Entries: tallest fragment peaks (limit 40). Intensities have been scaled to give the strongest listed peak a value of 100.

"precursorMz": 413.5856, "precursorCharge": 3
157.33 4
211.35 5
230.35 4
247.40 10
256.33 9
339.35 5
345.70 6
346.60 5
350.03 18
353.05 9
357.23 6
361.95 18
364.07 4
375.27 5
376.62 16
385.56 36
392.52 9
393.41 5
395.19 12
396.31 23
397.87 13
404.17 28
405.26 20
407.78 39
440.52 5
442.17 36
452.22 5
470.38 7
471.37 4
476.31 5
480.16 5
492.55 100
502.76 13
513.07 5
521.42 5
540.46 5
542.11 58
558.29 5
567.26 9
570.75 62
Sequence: VGVTLAGHQK[TMT6plex] [near certain]
Molecular formula: C52[13C]4H96N15[15N]O15 | Precursor error: +0.3 ppm | Intensity explained: 62% | Protein's organism: Mus musculus | Residues whose order the peaks leave open: G7-K10
Assignments:
157.33 4 [b2]
211.35 5 [?]
230.35 4 [?]
247.40 10 [?]
256.33 9 [b3]
339.35 5 [b4-H2O]
345.70 6 [?]
346.60 5 [?]
350.03 18 [y4^2]
353.05 9 [?]
357.23 6 [b4]
361.95 18 [y8^3]
364.07 4 [?]
375.27 5 [?]
376.62 16 [?]
385.56 36 [y5^2]
392.52 9 [?]
393.41 5 [?]
395.19 12 [?]
396.31 23 [?]
397.87 13 [?]
404.17 28 [?]
405.26 20 [?]
407.78 39 [parent-H2O^3]
440.52 5 [?]
442.17 36 [y6^2]
452.22 5 [?]
470.38 7 [b5]
471.37 4 [?]
476.31 5 [?]
480.16 5 [?]
492.55 100 [y7^2]
502.76 13 [?]
513.07 5 [?]
521.42 5 [?]
540.46 5 [?]
542.11 58 [y8^2]
558.29 5 [?]
567.26 9 [?]
570.75 62 [y9^2]

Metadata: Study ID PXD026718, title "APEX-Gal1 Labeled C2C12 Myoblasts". The biological source of the sample is Mus musculus. Conditions of this sample: strain: C2C12; material: myoblast cells; treatment: APEX-galectin-1 proximity labeling; extract: streptavidin enrichment of biotinylated proteins. Protein digestion was performed with trypsin. Spectra were recorded on Orbitrap Fusion using CID fragmentation. Fragment tolerance: 0.5 m/z.